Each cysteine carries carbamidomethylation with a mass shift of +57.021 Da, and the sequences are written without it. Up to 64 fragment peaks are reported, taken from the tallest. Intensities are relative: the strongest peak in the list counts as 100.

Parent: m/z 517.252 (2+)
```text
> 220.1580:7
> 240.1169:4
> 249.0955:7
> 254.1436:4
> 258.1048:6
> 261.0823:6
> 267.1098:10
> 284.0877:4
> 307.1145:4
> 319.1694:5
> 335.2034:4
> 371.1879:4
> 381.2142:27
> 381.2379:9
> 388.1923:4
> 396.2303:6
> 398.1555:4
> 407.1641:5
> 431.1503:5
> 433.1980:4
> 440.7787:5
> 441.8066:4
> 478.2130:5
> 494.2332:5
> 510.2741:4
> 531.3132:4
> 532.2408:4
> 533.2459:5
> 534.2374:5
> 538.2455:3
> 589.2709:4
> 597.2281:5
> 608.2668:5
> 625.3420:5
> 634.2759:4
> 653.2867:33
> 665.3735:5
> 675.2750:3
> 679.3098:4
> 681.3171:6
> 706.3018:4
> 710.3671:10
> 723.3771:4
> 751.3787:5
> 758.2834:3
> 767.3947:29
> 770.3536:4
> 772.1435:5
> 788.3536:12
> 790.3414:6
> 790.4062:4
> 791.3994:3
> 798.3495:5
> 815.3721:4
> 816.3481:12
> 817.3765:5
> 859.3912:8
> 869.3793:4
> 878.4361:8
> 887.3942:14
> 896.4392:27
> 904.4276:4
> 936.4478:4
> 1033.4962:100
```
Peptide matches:
1. HEGTLDYAK (prob. 99%)
PTMs: none
Formula: C45H68N12O16
Explained intensity: 59%
Cleavages seen: 6 of 8
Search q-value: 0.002
Protein's organism: Caulobacter vibrioides
Specificity: one end was not made by the enzyme
Order not fixed by the main ion series: T4-D6
Peak assignments:
249.0955: b2-H2O
267.1098: b2
381.2142: y3
407.1641: b4-H2O
653.2867: b6
710.3671: y6
767.3947: y7
788.3536: a7
798.3495: b7-H2O
816.3481: b7
859.3912: a8
869.3793: b8-H2O
878.4361: y8-H2O
887.3942: b8
896.4392: y8
1033.4962: precursor

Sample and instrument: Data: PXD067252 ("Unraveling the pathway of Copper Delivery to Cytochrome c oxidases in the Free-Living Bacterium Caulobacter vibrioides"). Sample: Caulobacter vibrioides NA1000. Recorded for this sample: strain: NA1000; material: whole cells. Protease used: trypsin. Spectrometer: timsTOF Pro.